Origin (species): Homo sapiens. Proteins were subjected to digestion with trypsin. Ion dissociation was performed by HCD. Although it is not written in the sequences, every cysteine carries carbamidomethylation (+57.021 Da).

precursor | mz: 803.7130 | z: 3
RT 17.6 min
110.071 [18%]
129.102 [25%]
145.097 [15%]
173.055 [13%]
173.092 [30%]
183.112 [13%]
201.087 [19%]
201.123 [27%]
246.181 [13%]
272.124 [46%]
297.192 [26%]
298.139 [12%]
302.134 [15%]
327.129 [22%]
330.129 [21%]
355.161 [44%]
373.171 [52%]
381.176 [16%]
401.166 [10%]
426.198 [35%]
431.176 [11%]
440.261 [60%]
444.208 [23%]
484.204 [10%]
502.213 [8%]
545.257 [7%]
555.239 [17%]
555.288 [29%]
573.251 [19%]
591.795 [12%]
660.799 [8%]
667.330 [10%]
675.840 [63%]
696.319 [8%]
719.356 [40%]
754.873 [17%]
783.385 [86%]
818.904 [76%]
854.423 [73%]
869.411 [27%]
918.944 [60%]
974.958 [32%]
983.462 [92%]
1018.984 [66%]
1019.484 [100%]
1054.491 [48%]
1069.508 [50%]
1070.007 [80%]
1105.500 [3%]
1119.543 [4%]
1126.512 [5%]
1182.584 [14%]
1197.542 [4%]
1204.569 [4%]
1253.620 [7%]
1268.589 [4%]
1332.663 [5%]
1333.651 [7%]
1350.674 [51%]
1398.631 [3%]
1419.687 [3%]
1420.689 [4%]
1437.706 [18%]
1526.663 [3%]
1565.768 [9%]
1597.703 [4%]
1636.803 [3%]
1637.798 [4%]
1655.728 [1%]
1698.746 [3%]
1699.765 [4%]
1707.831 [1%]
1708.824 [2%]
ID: GDVTAEEAAGASPAKANGQEN[Deamidated]GHVK
Probability correct: 99%
PTMs: deamidation on N21 | Calculated monoisotopic mass: 2408.1204 Da | Precursor mass error: -1.3 ppm | Intensity explained: 88% | Bond coverage: 18 of 24 | Source protein: MARCKS-related protein (MARCKSL1, P49006) | Protein's organism: Homo sapiens | Residues whose order the peaks leave open: G1-D2, A16-N17, G18-E20, G22-H23, V24-K25
Annotated peaks:
246.181,y2
440.261,y4
555.288,y5
869.411,y8
1054.491,y10
1182.584,y11
591.795,y11^2
1253.620,y12
1350.674,y13
675.840,y13^2
1437.706,y14
719.356,y14^2
754.873,y15^2
1565.768,y16
783.385,y16^2
1636.803,y17
818.904,y17^2
1707.831,y18
854.423,y18^2
918.944,y19^2
1018.984,y21^2
1069.508,y22^2
173.055,b2
272.124,b3
373.171,b4
444.208,b5
573.251,b6
129.102,y1-H2O
1332.663,y13-H2O
1333.651,y13-NH3
667.330,y13-NH3^2
1419.687,y14-H2O
1420.689,y14-NH3
974.958,y20-NH3^2
355.161,b4-H2O
426.198,b5-H2O
555.239,b6-H2O
545.257,a6
145.097,internal-TA-CO
173.092,internal-TA
183.112,internal-VT-H2O
201.087,internal-AE
201.123,internal-VT
297.192,internal-PAK
302.134,internal-TAE
330.129,internal-AEE
401.166,internal-AEEA
431.176,internal-TAEE
110.071,H immonium
1019.484,y21^2 M+1
1070.007,y22^2 M+1
1637.798,y17 M+1
1708.824,y18 M+1